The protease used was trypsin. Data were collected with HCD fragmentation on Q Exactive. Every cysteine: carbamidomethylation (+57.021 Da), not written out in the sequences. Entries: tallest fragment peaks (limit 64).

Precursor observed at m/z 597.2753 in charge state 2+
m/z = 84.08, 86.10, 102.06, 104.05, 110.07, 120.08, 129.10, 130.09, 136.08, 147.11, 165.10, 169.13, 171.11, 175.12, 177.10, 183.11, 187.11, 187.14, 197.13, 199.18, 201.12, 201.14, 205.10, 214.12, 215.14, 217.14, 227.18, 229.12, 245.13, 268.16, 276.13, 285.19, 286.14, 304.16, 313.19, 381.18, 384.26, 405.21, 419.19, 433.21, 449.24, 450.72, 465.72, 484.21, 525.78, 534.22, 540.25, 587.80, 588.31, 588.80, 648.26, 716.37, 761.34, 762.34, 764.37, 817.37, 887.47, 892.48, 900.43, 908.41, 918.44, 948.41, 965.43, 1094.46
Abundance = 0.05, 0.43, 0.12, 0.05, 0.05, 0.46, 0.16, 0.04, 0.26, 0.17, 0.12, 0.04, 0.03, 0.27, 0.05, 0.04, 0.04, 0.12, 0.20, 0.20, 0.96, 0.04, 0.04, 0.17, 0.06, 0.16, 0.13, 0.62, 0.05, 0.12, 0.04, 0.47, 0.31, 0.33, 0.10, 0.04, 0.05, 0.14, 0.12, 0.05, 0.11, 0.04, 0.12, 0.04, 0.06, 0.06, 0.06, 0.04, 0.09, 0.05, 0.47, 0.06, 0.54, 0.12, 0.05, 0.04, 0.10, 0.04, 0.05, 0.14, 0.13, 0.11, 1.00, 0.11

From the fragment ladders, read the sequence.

The precursor sits at m/z 597.2753 with charge 2+, so the neutral mass is 1192.536 Da.

y ladder from the C-terminus, baseline water + proton = 19.018:
y1 175.12: +156.10 = R
y2 304.16: +129.04 = E
y3 419.19: +115.03 = D
y4 534.22: +115.03 = D
y5 648.26: +114.04 = N
y6 761.34: +113.08 = L/I
y7 908.41: +147.07 = F
y8 965.43: +57.02 = G
Interval from the last y ion to the full peptide (MH+): 228.11 = a gap that fits D + L/I, or E + V (order open)

b ladder from the N-terminus, baseline proton = 1.007:
b2 229.12: +228.11 = a gap that fits D + L/I, or E + V, or M + P (order open)
b3 286.14: +57.02 = G
b4 433.21: +147.07 = F

What the steps support is [gap 228.11]GFLNDDER; they leave the rest open. Read L as L or I.

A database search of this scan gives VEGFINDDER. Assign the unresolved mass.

228.11 = VE (calculated 228.111)
Its calculated mass is 1192.536 Da, and the precursor gives 1192.536.

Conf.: very strong, 99%
Peak annotations: y8 965.43, a2 201.12, b2 229.12, y6 761.34, y5 648.26, imm F 120.08, imm L/I 86.10, y2 304.16, b3 286.14, y1 175.12, y7 908.41, a4 405.21, imm E 102.06, y3 419.19, y8-NH3 948.41, y4 534.22, b4 433.21, int. GF-CO 177.10, int. GF 205.10, y6^2 381.18